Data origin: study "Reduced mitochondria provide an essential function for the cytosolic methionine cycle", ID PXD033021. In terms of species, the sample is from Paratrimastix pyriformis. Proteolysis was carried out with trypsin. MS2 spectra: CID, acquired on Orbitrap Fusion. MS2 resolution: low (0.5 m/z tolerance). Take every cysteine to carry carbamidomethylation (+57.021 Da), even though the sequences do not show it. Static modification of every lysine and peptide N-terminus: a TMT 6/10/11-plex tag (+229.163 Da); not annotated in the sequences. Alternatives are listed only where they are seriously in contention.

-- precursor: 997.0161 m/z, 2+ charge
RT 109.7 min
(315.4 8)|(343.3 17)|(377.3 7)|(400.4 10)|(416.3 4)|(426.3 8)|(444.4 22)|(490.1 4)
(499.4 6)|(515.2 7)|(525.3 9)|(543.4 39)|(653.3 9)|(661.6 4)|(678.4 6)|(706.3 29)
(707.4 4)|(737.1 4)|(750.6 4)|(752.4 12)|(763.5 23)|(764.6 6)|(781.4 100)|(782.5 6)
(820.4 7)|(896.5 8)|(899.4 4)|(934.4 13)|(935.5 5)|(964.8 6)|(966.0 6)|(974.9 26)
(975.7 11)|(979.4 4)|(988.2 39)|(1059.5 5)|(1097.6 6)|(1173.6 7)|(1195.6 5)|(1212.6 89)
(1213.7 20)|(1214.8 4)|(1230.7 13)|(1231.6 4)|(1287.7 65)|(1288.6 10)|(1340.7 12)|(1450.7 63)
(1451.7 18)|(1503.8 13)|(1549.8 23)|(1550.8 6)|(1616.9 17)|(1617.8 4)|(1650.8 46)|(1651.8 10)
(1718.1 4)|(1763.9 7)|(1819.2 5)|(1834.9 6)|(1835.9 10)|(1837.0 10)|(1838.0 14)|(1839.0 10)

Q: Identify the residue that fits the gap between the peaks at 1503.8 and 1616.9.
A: Taking the difference yields 113.1, in agreement with leucine or isoleucine (L/I), residue mass 113.1.

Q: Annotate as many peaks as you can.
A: 377.3: y3+, 653.3: y5+, 781.4: y6+, 896.5: y7+, 1059.5: y8+, 1173.6: y9+, 1230.7: y10+, 1287.7: y11+, 1450.7: y12+, 1549.8: y13+, 1650.8: y14+, 343.3: b1+, 444.4: b2+, 543.4: b3+, 706.3: b4+, 763.5: b5+, 820.4: b6+, 934.4: b7+, 1097.6: b8+, 1212.6: b9+, 1340.7: b10+, 1503.8: b11+, 1616.9: b12+, 1718.1: b13+, 426.3: b2-H2O+, 525.3: b3-H2O+, 1195.6: b9-NH3+, 315.4: a1+, 416.3: a2+, 678.4: a4+, 988.2: prec-H2O++, 707.4: b4+ M+1, 764.6: b5+ M+1, 782.5: y6+ M+1, 935.5: b7+ M+1, 1213.7: b9+ M+1, 1231.6: y10+ M+1, 1288.6: y11+ M+1, 1451.7: y12+ M+1, 1550.8: y13+ M+1, 1617.8: b12+ M+1, 1651.8: y14+ M+1

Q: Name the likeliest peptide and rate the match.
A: LTVYGGNYDQYITTR (confidence 0.99)

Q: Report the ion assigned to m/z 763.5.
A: Peak at m/z 763.5, assigned b5+: the first 5 residues (LTVYG), charge 1+.

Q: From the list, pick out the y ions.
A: y3, y5, y6, y7, y8, y9, y10, y11, y12, y13 and y14.

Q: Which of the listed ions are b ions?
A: b1, b2, b3, b4, b5, b6, b7, b8, b9, b10, b11, b12 and b13.